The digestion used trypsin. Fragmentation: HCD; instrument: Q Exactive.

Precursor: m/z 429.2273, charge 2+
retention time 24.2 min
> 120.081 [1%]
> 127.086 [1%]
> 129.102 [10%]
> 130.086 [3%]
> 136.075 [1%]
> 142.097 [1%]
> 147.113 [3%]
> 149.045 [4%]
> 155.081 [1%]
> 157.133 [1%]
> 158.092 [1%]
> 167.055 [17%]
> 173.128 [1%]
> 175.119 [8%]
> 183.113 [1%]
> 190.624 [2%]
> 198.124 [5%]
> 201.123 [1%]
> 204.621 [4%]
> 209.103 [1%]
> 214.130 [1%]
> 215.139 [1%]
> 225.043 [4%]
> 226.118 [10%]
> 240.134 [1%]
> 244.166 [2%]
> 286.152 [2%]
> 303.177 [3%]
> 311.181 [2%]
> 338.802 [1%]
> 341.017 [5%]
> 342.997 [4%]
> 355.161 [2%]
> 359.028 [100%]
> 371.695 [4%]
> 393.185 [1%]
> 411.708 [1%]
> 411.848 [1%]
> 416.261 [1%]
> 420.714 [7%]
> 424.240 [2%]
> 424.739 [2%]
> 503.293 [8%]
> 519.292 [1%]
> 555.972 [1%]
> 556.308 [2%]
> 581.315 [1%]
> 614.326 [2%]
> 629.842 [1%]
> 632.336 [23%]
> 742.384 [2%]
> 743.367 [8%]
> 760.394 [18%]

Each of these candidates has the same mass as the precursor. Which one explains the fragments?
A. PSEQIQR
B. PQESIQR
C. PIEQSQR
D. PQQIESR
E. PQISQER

It is B, PQESIQR. b and y ions matched: 4 for A, 8 for B, 3 for C, 4 for D and 4 for E.

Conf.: 99%
Marked peaks: y1 at 175.12, y2 at 303.18, y3 at 416.26, y4 at 503.29, y5 at 632.34, y6 at 760.39, b2 at 226.12, b3 at 355.16, y1-NH3 at 158.09, y2-NH3 at 286.15, y5-H2O at 614.33, y6-H2O at 742.38, y6-NH3 at 743.37, y6-H2O^2 at 371.70, a2 at 198.12, precursor-NH3^2 at 420.71